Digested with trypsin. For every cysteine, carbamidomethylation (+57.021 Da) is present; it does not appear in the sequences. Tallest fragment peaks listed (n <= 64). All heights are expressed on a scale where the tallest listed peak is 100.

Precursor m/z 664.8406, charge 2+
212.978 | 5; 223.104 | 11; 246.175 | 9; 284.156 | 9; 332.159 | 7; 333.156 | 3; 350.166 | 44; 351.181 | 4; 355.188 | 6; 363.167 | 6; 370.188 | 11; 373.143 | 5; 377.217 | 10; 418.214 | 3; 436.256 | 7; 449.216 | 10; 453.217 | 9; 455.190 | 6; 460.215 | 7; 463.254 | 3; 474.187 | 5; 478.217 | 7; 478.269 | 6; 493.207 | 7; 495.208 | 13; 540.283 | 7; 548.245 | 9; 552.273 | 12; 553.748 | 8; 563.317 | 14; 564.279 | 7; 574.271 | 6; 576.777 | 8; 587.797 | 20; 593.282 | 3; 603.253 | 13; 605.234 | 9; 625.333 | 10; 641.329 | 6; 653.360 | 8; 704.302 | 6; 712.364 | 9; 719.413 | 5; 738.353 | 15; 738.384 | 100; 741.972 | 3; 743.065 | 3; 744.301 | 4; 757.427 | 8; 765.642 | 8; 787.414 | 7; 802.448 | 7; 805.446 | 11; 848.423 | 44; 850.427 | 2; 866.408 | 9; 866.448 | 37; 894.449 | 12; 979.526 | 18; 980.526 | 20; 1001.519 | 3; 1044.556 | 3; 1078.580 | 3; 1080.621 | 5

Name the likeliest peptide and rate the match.
SYVLQPYTMVK [0.99]

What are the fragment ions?
a2 223.104 | b3-H2O 332.159 | b3 350.166 | y3 377.217 | b4 463.254 | y4 478.269 | int. PYTM 493.207 | y5 641.329 | y6 738.384 | y7-H2O 848.423 | y7 866.448 | y8 979.526 | y8+i 980.526 | y9 1078.580